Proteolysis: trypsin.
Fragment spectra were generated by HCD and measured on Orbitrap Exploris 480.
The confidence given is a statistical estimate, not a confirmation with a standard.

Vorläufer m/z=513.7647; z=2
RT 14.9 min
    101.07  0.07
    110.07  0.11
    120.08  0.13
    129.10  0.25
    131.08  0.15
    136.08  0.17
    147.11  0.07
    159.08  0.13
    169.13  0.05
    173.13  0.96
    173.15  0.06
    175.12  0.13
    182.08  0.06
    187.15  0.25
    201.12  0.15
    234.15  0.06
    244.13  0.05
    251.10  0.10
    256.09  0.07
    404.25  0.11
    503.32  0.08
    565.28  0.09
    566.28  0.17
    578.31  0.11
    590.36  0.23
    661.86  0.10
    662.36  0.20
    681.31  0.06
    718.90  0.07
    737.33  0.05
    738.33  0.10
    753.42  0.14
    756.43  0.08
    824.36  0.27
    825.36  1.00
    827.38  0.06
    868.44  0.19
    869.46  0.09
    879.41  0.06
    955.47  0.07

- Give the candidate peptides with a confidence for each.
  ASDYSVGLSK - 99%

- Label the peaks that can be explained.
  y1-H2O (129.10), a2 (131.08), immonium Y (136.08), y1 (147.11), b2 (159.08), y2 (234.15), int. SVG (244.13), b3-H2O (256.09), y4 (404.25), y5 (503.32), y6 (590.36), y7 (753.42), y8 (868.44), y9 (955.47)

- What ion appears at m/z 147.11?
  The peak at m/z 147.11 is the ion y1, which here means the last residue (K), charge 1+.

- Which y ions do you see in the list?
  y1, y2, y4, y5, y6, y7, y8 and y9.

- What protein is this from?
  Branched-chain amino acid ABC transporter substrate-binding protein (C3Y92_17500, A0A4P6HNV8, Solidesulfovibrio carbinolicus), residues 168 to 177.